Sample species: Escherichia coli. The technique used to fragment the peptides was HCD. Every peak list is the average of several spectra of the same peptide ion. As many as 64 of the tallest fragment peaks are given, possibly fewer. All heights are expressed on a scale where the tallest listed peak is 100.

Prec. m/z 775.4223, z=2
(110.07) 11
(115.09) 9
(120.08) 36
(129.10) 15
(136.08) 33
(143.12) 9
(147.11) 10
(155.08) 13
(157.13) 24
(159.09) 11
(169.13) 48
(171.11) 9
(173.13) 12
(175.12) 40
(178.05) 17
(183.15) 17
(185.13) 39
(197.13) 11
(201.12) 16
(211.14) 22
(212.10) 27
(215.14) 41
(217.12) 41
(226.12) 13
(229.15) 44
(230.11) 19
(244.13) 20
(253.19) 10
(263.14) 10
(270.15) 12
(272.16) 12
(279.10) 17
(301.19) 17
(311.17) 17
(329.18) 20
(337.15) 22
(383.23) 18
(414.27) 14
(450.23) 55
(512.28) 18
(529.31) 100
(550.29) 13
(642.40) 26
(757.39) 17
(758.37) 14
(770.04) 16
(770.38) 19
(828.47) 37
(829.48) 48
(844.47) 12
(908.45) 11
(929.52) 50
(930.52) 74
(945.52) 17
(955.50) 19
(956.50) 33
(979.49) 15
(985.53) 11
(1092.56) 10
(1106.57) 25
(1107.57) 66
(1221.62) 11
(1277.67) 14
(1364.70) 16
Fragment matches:
| m/z | ion |
|---|---|
| 175.12 | y1 |
| 529.31 | y5 |
| 642.40 | y6 |
| 828.47 | y7 |
| 929.52 | y8 |
| 185.13 | b2 |
| 272.16 | b3 |
| 329.18 | b4 |
| 908.45 | b8 |
| 512.28 | y5-17 |
| 311.17 | b4-18 |
| 157.13 | a2 |
| 301.19 | a4 |
| 136.08 | imm(Y) |
| 159.09 | imm(W) |
Rank 1: LASGLY[+15.9949]TWLPTGVR
Confidence in the match: almost certain
Modified residues: oxidation on Y6 | Explained intensity: 30% | Taxon: Escherichia coli